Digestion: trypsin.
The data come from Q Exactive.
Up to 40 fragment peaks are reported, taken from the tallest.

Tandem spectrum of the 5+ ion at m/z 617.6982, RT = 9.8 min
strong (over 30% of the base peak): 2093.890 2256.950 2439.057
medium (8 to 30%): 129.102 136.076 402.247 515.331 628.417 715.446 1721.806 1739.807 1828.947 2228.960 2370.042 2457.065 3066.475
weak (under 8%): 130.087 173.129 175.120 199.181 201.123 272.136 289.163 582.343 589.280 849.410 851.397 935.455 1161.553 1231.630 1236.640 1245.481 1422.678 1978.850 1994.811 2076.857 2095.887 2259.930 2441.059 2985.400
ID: VGTRCCTKPESERMPCAEDYLSLILNR - 90%
Molecular formula: C128H214N38O42S4
Calculated monoisotopic mass: 3083.4661 Da
Intensity explained: 80%
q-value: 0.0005
Fragment annotation: 129.102 a2, 136.076 imm Y, 173.129 int LS-CO, 175.120 y1, 201.123 int LS, 272.136 y2-NH3, 289.163 y2, 402.247 y3, 515.331 y4, 628.417 y5, 715.446 y6, 849.410 b8, 1978.850 b18, 2076.857 b19-NH3, 2093.890 b19, 2228.960 a20, 2256.950 b20, 2370.042 b21, 2439.057 b22-H2O, 2457.065 b22, 2985.400 y26